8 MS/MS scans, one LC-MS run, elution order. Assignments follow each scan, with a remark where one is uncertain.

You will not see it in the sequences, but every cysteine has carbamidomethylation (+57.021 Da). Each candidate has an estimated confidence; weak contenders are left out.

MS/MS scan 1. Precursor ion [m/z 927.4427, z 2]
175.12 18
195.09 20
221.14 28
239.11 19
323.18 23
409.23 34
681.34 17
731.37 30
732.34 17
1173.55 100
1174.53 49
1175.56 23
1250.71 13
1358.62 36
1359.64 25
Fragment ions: 1173.55 = y10+, 409.23 = y3+, 731.37 = y6+, 195.09 = internal HG, 239.11 = internal TH, 175.12 = y1+, 681.34 = b6+
Top hit: WATHGKPTEDNAHPHR
Match confidence: 90%
Not ruled out: none in contention
Calculated monoisotopic mass: 1852.8717 Da | Taxon: Streptococcus pneumoniae | Neutral mass: 1852.871 Da

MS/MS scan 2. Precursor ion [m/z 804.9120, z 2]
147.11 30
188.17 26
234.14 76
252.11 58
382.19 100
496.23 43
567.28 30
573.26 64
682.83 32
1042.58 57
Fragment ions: 382.19 = b3+, 234.14 = y2+, 573.26 = b11-H2O++, 252.11 = internal HN, 496.23 = b4+, 567.28 = b5+, 147.11 = y1+
Top hit: MIHNAPHTSSSIVSK
Match confidence: 90%
Not ruled out: none in contention
Calculated monoisotopic mass: 1607.8090 Da | Taxon: Streptococcus pneumoniae | Neutral mass: 1607.809 Da

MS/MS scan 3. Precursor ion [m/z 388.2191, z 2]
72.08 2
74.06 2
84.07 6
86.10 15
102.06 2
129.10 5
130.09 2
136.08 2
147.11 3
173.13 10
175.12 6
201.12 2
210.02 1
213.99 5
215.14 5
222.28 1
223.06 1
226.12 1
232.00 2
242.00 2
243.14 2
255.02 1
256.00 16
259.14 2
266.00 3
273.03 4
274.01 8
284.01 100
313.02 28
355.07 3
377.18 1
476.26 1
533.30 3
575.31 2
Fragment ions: 86.10 = imm L/I, 173.13 = a2+, 175.12 = y1+, 201.12 = b2+, 575.31 = y5+, 72.08 = imm V, 476.26 = y4+, 377.18 = y3+
Top hit: SIVVSDR
Match confidence: 90%
Not ruled out: none in contention
Calculated monoisotopic mass: 774.4236 Da | Taxon: Streptococcus pneumoniae | Neutral mass: 774.424 Da

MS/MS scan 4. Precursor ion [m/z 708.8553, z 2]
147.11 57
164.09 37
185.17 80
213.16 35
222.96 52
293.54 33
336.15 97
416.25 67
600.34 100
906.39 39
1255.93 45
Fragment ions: 600.34 = y6+, 185.17 = a2+, 416.25 = y4+, 147.11 = y1+, 213.16 = b2+
Top hit: VLINDM[Oxidation]DPSPATK
Match confidence: 90%
Not ruled out: none in contention
Calculated monoisotopic mass: 1415.6966 Da | Taxon: Streptococcus pneumoniae | Neutral mass: 1415.696 Da

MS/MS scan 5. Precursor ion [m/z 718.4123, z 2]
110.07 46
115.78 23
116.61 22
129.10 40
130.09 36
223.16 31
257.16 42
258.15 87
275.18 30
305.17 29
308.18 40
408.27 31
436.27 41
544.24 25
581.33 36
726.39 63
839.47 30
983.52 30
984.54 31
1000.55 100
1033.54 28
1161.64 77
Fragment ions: 1000.55 = y8+, 258.15 = y2-NH3+, 1161.64 = b10+, 726.39 = internal PRPIFD, 110.07 = imm H, 257.16 = y2-H2O+, 436.27 = b4+, 129.10 = y1-H2O+, 130.09 = y1-NH3+, 581.33 = b10++, 983.52 = y8-NH3+, 275.18 = y2+, 305.17 = b3-H2O+
Top hit: KGHLPRPIFDQK
Match confidence: 60%
Not ruled out: none in contention
Neutral mass: 1434.810 Da

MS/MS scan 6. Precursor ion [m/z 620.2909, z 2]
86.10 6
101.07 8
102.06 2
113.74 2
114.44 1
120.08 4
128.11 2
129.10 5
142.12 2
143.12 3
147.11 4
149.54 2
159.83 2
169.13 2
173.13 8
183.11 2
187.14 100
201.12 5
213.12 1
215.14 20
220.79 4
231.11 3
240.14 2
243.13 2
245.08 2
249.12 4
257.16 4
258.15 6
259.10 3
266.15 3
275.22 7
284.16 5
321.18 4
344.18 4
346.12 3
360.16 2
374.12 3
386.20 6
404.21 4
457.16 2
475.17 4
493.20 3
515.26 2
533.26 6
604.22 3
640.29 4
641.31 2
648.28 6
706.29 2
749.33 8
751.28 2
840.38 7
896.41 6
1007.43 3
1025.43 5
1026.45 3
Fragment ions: 187.14 = a2+, 215.14 = b2+, 749.33 = y6+, 101.07 = imm Q, 258.15 = y2-NH3+, 648.28 = y5+, 533.26 = y4+, 386.20 = y3-H2O+, 86.10 = imm L/I, 896.41 = y7+, 1025.43 = y8+, 129.10 = y1-H2O+, 475.17 = internal TDEE, 257.16 = y2-H2O+, 147.11 = y1+, 120.08 = imm F, 249.12 = internal FT, 404.21 = y3+, 344.18 = b3+, 231.11 = internal FT-H2O, 346.12 = internal TDE, 1007.43 = y8-H2O+, 374.12 = internal DEE, 515.26 = y4-H2O+, 243.13 = internal IE, 102.06 = imm E, 245.08 = internal DE
Top hit: TIEFTDEEQK
Match confidence: 99%
Not ruled out: none in contention
Calculated monoisotopic mass: 1238.5667 Da | Taxon: Streptococcus pneumoniae | Neutral mass: 1238.567 Da

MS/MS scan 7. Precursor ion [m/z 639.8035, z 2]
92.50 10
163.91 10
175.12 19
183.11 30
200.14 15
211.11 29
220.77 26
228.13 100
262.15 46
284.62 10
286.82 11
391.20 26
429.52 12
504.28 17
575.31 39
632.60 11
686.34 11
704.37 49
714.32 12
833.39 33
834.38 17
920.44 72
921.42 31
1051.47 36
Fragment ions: 228.13 = b2+, 920.44 = y8+, 704.37 = y6+, 262.15 = y2+, 575.31 = y5+, 1051.47 = y9+, 833.39 = y7+, 211.11 = b2-NH3+, 391.20 = y3+, 175.12 = y1+, 504.28 = y4+, 200.14 = a2+, 686.34 = y6-H2O+
Top hit: LNMSEEAIESR
Match confidence: 99%
Not ruled out: none in contention
Calculated monoisotopic mass: 1277.5922 Da | Taxon: Streptococcus pneumoniae | Neutral mass: 1277.592 Da

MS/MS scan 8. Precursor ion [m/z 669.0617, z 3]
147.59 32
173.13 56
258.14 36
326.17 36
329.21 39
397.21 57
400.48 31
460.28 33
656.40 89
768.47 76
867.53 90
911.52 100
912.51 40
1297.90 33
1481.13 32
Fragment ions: 911.52 = y9+, 867.53 = b9+, 656.40 = y6+, 768.47 = b8+, 397.21 = internal PVEA, 173.13 = a2+, 326.17 = internal PVE, 258.14 = b3+, 460.28 = y4+
Top hit: SLGVKPSVVINPGTPVEAIK
Match confidence: 90%
Not ruled out: none in contention
Calculated monoisotopic mass: 2004.1619 Da | Taxon: Streptococcus pneumoniae | Neutral mass: 2004.163 Da

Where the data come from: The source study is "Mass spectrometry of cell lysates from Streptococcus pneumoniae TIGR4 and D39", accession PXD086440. The study's record names Streptococcus pneumoniae TIGR4 and Streptococcus pneumoniae D39. The protein sample was treated with trypsin for digestion. The data come from Q Exactive HF.